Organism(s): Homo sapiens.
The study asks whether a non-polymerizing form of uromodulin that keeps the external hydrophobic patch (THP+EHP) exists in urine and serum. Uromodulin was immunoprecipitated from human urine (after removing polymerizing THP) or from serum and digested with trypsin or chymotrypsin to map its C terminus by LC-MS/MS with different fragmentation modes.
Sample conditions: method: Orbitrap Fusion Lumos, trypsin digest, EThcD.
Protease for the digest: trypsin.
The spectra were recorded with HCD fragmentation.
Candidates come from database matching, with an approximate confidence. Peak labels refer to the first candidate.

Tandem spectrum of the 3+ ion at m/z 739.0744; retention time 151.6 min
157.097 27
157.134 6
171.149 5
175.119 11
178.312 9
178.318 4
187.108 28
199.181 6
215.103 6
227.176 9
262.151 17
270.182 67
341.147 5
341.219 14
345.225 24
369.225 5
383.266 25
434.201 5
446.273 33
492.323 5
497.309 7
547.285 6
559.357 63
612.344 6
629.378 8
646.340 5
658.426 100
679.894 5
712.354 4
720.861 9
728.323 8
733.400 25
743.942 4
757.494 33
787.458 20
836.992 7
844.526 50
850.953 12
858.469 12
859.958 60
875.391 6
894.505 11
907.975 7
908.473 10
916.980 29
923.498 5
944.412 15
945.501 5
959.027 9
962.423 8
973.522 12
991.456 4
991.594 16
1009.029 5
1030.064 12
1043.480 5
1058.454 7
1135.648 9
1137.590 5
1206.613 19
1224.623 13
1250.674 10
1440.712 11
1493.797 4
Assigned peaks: {"175.12": "y1", "345.23": "y3", "446.27": "y4", "559.36": "y5", "658.43": "y6", "757.49": "y7", "844.53": "y8", "991.59": "y9", "1135.65": "y11", "1250.67": "y12", "1493.80": "y14", "859.96": "y16^2", "916.98": "y17^2", "973.52": "y18^2", "1030.06": "y19^2", "157.10": "b1", "270.18": "b2", "383.27": "b3", "497.31": "b4", "1137.59": "b10", "1224.62": "b11", "850.95": "y16-18^2", "907.98": "y17-18^2", "908.47": "y17-17^2", "1206.61": "b11-18", "1440.71": "b13-18", "720.86": "b13-18^2", "733.40": "precursor-17^3", "187.11": "internal-SV", "199.18": "internal-LL-28", "227.18": "internal-LL", "341.15": "internal-PQD", "341.22": "internal-LLN"}
Match: (+43.01)-ILLNPQDKDGSFSVVITGLR 0.85
Mods: carbamylation on the N-terminus
Precursor error: +0.2 ppm
Intensity explained: 77%
Backbone bonds with an ion: 16 of 19
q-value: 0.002
Organism: Homo sapiens
Order taken from the database: P5-Q6, D7-K8, G18-L19